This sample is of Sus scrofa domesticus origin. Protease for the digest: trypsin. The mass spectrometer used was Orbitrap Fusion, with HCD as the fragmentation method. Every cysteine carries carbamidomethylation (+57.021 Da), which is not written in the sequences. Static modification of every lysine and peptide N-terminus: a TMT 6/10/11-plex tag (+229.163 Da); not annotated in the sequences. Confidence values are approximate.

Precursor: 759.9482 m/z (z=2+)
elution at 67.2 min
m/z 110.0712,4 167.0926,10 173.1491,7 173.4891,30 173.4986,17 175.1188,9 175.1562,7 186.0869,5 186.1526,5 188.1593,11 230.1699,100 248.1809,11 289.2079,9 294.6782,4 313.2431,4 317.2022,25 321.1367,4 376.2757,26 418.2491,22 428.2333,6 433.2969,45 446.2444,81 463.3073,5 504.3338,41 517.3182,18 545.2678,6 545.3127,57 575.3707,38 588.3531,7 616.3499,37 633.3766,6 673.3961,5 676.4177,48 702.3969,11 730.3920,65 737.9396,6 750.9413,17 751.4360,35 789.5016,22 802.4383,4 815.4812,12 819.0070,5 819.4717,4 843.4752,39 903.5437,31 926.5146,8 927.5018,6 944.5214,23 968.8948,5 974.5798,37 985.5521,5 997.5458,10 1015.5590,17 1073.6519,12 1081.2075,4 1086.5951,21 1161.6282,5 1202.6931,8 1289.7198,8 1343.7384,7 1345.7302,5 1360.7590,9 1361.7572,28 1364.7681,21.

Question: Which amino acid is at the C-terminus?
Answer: That is lysine (K).

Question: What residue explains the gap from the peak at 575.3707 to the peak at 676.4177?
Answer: A gap of 101.0470 fits threonine (T), residue mass 101.0477.

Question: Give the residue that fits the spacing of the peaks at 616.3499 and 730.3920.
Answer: The spacing of 114.0421 matches asparagine (N), whose residue mass is 114.0429.

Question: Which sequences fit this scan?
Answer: SEVANLTAAGK (confidence 99%)

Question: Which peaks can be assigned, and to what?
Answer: 186.0869 internal AN | 230.1699 cleaved tag | 289.2079 a1 | 317.2022 b1 | 376.2757 y1 | 418.2491 a2 | 428.2333 b2-H2O | 433.2969 y2 | 446.2444 b2 | 504.3338 y3 | 517.3182 a3 | 545.3127 b3 | 575.3707 y4 | 588.3531 a4 | 616.3499 b4 | 676.4177 y5 | 702.3969 a5 | 730.3920 b5 | 750.9413 parent-H2O^2 | 751.4360 parent-NH3^2 | 789.5016 y6 | 815.4812 a6 | 843.4752 b6 | 903.5437 y7 | 926.5146 b7-H2O | 927.5018 b7-NH3 | 944.5214 b7 | 974.5798 y8 | 997.5458 b8-H2O | 1015.5590 b8 | 1073.6519 y9 | 1086.5951 b9 | 1202.6931 y10

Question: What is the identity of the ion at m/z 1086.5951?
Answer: Peak at m/z 1086.5951, assigned b9: the first 9 residues (SEVANLTAA), charge 1+.

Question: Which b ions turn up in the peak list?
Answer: b1, b2, b3, b4, b5, b6, b7, b8 and b9.

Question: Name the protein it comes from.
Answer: ATP synthase subunit gamma (ATP5C1, A0A0B8RW24), residues 116 to 126.

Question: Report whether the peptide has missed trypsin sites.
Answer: It has none.